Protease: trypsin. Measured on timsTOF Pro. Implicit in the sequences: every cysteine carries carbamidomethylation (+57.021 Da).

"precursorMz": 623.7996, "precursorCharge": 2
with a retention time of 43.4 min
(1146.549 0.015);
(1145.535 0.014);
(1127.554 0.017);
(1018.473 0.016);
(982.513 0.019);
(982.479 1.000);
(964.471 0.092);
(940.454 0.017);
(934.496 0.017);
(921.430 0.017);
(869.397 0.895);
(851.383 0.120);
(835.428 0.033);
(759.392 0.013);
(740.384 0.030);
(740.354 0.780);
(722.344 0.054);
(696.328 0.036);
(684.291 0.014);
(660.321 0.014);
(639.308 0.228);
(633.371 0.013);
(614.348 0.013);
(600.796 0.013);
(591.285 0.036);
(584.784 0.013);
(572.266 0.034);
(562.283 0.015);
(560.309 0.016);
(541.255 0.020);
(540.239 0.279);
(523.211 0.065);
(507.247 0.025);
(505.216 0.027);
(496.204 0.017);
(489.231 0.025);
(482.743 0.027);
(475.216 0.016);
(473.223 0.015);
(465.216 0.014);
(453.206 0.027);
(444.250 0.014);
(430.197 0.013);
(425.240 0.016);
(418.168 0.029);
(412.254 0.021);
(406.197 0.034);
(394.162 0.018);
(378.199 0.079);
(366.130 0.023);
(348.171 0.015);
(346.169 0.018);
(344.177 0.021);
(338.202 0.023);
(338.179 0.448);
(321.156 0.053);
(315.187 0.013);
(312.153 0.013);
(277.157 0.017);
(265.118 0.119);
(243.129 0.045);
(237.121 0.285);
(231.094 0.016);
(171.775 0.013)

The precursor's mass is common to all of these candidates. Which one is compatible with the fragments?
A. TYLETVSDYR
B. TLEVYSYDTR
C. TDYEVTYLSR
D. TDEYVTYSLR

TYLETVSDYR, choice A. Matching b and y ions: 11 for A, 2 for B, 1 for C and 1 for D.

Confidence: near certain
Interpreted peaks: a2 = 237.121, b2 = 265.118, y2-NH3 = 321.156, y2 = 338.179, internal SDY = 366.130, b3 = 378.199, internal YLE = 406.197, y3 = 453.206, y8-H2O²⁺ = 482.743, b4-H2O = 489.231, b4 = 507.247, y4-NH3 = 523.211, y4 = 540.239, y5 = 639.308, y6-H2O = 722.344, y6 = 740.354, y7-H2O = 851.383, y7 = 869.397, y8-H2O = 964.471, y8 = 982.479, y9 = 1145.535